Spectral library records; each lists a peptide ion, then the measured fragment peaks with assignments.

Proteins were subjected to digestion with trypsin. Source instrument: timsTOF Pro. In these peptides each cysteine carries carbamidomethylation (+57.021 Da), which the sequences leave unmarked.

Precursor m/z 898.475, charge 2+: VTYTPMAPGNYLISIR
```
  229.095|2
  247.141|2
  288.206|2 (y(2))
  300.158|2
  346.175|8 (b(3)-H2O)
  346.185|4
  360.225|2
  364.184|3 (b(3))
  366.165|2 (internal TYT)
  375.230|3 (y(3))
  381.207|1
  403.268|2
  419.204|5
  419.234|1
  437.241|2 (a(4))
  439.253|2
  447.222|7 (b(4)-H2O)
  465.231|14 (b(4))
  517.292|2
  546.230|2
  546.297|2
  552.312|6 (y(10)++)
  573.322|9
  576.245|2
  601.398|2 (y(5))
  609.304|2
  646.319|2
  660.356|5
  661.321|4
  665.300|3
  666.335|2
  676.337|2
  693.321|5 (b(6))
  716.885|8 (y(13)++)
  725.619|3
  731.395|2
  736.362|2 (a(7))
  739.363|1
  746.027|1
  746.353|10 (b(7)-H2O)
  764.361|11 (b(7))
  764.462|3 (y(6))
  774.401|4
  776.871|2
  782.372|2
  789.914|3 (y(14)-NH3++)
  889.914|2
  891.426|6
  909.430|2
  1022.461|8
  1026.472|2
  1032.580|58 (y(9))
  1032.609|7
  1103.617|11 (y(10))
  1103.654|2
  1250.552|3
  1314.724|2
  1331.712|100 (y(12))
  1432.761|16 (y(13))
  1437.636|3
  1595.831|2 (y(14))
  1777.924|13
  1795.925|12 (p)
  1798.954|3
```
Match probability: 0.99

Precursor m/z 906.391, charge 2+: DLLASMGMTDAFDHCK
```
  201.128|5
  209.162|5
  229.117|4 (b(2))
  230.123|6
  307.139|9 (y(2))
  324.189|5 (b(3)-H2O)
  327.091|5
  342.200|17 (b(3))
  412.220|5
  413.237|22 (b(4))
  444.155|4
  444.198|5 (y(3))
  450.255|6
  475.214|4
  482.255|13 (b(5)-H2O)
  500.269|21 (b(5))
  506.693|6
  515.276|6
  538.284|5
  542.264|8
  555.323|4
  556.301|7
  560.189|5 (internal FDHC)
  573.195|5
  579.222|4
  590.316|4
  591.238|6 (y(10)++)
  595.251|5
  613.301|7 (b(6)-H2O)
  648.766|5
  656.766|10 (y(11)++)
  670.330|4 (b(7)-H2O)
  678.409|5
  688.331|11 (b(7))
  700.776|25
  705.260|5
  706.306|6 (y(5))
  707.297|4
  727.282|5 (y(13)-NH3++)
  777.329|37 (y(6))
  783.331|5 (y(14)-H2O++)
  807.531|8
  848.935|5
  849.401|5
  873.381|5
  889.869|5
  892.362|24 (y(7))
  908.450|6
  920.419|5 (b(9))
  938.437|5
  964.444|5
  993.404|17 (y(8))
  995.403|4
  1120.449|4
  1124.442|15 (y(9))
  1181.465|30 (y(10))
  1182.470|38 (y(10) isotope)
  1184.490|11
  1312.492|8 (y(11))
  1399.546|100 (y(12))
  1470.572|68
  1470.586|15 (y(13))
  1583.658|40 (y(14))
  1793.772|18
```
Match probability: 0.99

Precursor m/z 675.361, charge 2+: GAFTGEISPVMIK
```
  284.158|6 (internal SPV)
  288.118|5 (internal TGE)
  288.132|6
  305.164|7
  314.145|6
  323.170|6
  359.170|7 (b(4)-H2O)
  371.152|4
  377.178|7 (b(4))
  389.189|5
  391.239|5 (y(3))
  415.198|10 (internal SPVM)
  416.189|12 (b(5)-H2O)
  417.174|4
  433.215|4
  434.201|11 (b(5))
  446.272|5
  488.231|6
  512.250|5
  519.291|5
  520.230|5
  520.272|9
  528.282|22
  538.292|6
  545.233|8 (b(6)-H2O)
  547.285|6
  547.314|13
  563.243|11 (b(6))
  565.298|6
  585.288|6
  587.356|34 (y(5))
  602.319|7 (y(11)-H2O++)
  611.325|5 (y(11)++)
  614.275|5
  614.293|7
  618.355|28
  639.317|5
  658.328|13
  666.361|19 (p-H2O++)
  666.854|17 (p-NH3++)
  672.285|13
  684.353|6
  714.349|10
  733.380|56
  736.322|9
  740.357|4
  787.471|46 (y(7))
  804.418|100
  806.353|5
  828.423|4
  869.405|6
  883.401|5
  900.413|7
  916.502|56 (y(8))
  930.464|6
  973.536|63 (y(9))
  1038.488|5
  1045.566|7
  1056.568|15 (y(10)-H2O)
  1074.584|44 (y(10))
  1350.698|14
  1367.707|8
  1420.582|6
  2026.986|13
```
Match probability: 0.99

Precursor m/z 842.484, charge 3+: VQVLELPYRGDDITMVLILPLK
```
  211.108|2 (b(2)-NH3)
  228.132|4 (b(2))
  327.202|8 (b(3))
  341.219|2 (internal QVL)
  342.192|1
  357.245|3 (y(3))
  358.254|1
  440.285|6 (b(4))
  453.234|1
  470.263|1 (internal QVLE)
  470.336|5 (y(4))
  566.315|1
  567.779|1
  569.329|5 (b(5))
  583.344|1
  583.415|5 (y(5))
  621.766|1
  631.807|1
  654.409|3
  678.494|1
  682.411|6 (b(6))
  693.361|2 (b(12)++)
  696.501|3 (y(6))
  735.902|1
  778.405|2
  795.567|8 (y(7))
  809.461|2 (y(21)+++)
  810.126|2
  817.382|1
  836.730|1
  840.081|1
  857.939|2
  858.927|2
  926.605|4 (y(8))
  941.485|1
  953.919|1
  1012.540|1
  1019.487|1
  1027.658|4 (y(9))
  1387.669|2
  1502.746|3
  1581.816|3 (b(14)-H2O)
  1597.816|3
  1616.830|4
  1829.954|4 (b(16))
  1844.026|36 (y(16))
  1957.110|23 (y(17))
  2086.156|46 (y(18))
  2199.241|66 (y(19))
  2298.306|100 (y(20))
  2408.369|9 (y(21)-H2O)
  2410.348|6
  2427.367|2
  2508.412|4
  2526.443|15
```
Match probability: 0.99

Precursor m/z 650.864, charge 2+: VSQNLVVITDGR
```
  215.134|3
  217.082|4 (internal TD)
  258.120|3
  295.101|5
  330.131|3
  356.192|3 (internal QNL)
  365.634|4
  396.226|3
  405.185|3
  408.182|3
  410.243|8
  412.182|3 (b(4)-NH3)
  414.164|4
  415.228|3
  422.212|4
  425.213|4
  426.209|4
  429.209|6 (b(4))
  431.191|3 (y(4)-NH3)
  443.220|7
  448.212|18 (y(4))
  455.259|3 (internal QNLV)
  457.720|3
  495.291|8
  497.268|16
  500.248|3
  509.266|3
  521.250|3
  524.285|3 (b(5)-H2O)
  525.266|17 (b(5)-NH3)
  542.291|20 (b(5))
  548.804|10 (y(10)-H2O++)
  561.297|43 (y(5))
  594.808|11
  596.339|3
  621.307|6
  623.348|6 (b(6)-H2O)
  629.807|11
  633.827|7
  635.333|3
  641.362|4 (b(6))
  660.365|84 (y(6))
  668.356|5
  741.419|4 (y(7)-H2O)
  742.411|3 (y(7)-NH3)
  749.405|3
  757.355|3
  759.435|100 (y(7))
  766.422|8
  768.418|8
  769.402|3
  785.434|3
  799.396|3
  834.651|4
  872.514|22 (y(8))
  970.465|3
  980.419|5
  986.562|53 (y(9))
  1051.550|11
  1080.572|5
  1097.603|3 (y(10)-NH3)
  1201.658|3 (y(11))
  1202.662|3 (y(11) isotope)
  1301.735|10
```
Match probability: 0.99